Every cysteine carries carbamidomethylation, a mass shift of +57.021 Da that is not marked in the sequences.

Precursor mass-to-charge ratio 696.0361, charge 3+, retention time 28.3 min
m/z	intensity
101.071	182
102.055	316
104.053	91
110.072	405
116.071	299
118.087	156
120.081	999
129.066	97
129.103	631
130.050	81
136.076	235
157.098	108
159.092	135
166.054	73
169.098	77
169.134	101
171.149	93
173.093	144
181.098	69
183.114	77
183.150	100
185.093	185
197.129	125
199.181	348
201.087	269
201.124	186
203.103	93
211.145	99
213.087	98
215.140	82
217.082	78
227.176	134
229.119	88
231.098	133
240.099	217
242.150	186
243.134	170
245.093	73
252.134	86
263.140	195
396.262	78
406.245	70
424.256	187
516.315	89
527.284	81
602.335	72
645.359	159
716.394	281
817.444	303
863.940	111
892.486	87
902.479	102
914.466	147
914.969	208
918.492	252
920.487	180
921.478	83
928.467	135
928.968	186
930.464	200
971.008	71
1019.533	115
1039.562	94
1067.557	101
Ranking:
1. ILTERGYSFTTTAEREIV (0.99)
Modifications: none; Chemical formula: C92H148N24O31; Monoisotopic mass: 2085.0742 Da; Error: +5.9 ppm; Cleavages seen: 11 of 17; Order taken from the database: T3-S8
Ion assignments: imm(E) at 102.06 | y1+ at 118.09 | imm(F) at 120.08 | imm(Y) at 136.08 | a2+ at 199.18 | b2+ at 227.18 | y4+ at 516.32 | y5+ at 645.36 | y6+ at 716.39 | y7+ at 817.44 | b15++ at 863.94 | a8+ at 892.49 | b8-H2O+ at 902.48 | y8+ at 918.49 | b8+ at 920.49 | b16++ at 928.47 | b16++ 13C at 928.97 | y16++ at 930.46 | y9+ at 1019.53 | a9+ at 1039.56 | b9+ at 1067.56

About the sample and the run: The sample material stems from Homo sapiens. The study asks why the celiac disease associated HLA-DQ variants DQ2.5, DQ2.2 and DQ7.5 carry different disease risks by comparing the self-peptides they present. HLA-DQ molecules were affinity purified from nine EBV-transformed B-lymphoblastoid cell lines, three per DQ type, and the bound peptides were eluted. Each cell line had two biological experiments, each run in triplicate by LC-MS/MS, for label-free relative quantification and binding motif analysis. Conditions of this sample: strain: EBV-transformed B-lymphoblastoid cell line; material: cells; medium: RPMI with 10% fetal calf serum; extract: HLA-DQ bound peptides, anti-DQ affinity purification and acid elution; method: nano-LC C18, Q Exactive data-dependent acquisition, positive mode. Peptide fragmentation: HCD.